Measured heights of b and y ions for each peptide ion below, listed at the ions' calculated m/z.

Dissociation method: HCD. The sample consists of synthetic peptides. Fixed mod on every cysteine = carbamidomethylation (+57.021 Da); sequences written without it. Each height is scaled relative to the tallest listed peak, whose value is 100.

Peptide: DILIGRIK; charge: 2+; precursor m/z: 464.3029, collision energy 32
147.113 [3] y1
229.118 [57] b2
260.197 [1] y2
293.705 [4] y5++
342.202 [16] b3
350.247 [22] y6++
406.789 [3] y7++
416.298 [1] y3
473.319 [74] y4
586.404 [93] y5
668.409 [3] b6
699.488 [100] y6

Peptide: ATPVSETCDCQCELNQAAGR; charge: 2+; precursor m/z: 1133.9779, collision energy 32
173.092 [5] b2
175.119 [23] y1
232.140 [74] y2
270.145 [19] b3
303.178 [77] y3
369.213 [16] b4
374.215 [88] y4
456.245 [5] b5
502.273 [50] y5
585.288 [10] b6
616.316 [100] y6
729.400 [69] y7
791.314 [4] y13++
858.443 [50] y8
949.875 [8] y16++
1018.473 [85] y9
1047.936 [84] y18++
1146.532 [38] y10
1306.563 [78] y11
1421.590 [70] y12
1581.620 [71] y13
1682.668 [79] y14
1811.711 [32] y15
1898.743 [58] y16
1997.811 [4] y17

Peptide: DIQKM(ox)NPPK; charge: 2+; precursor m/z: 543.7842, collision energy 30
229.118 [30] b2
244.166 [43] y2
341.218 [100] y3
357.177 [22] b3
429.729 [43] y7++
455.261 [16] y4
486.271 [58] y8++
602.297 [22] y5
730.392 [47] y6
746.350 [49] b6
858.450 [45] y7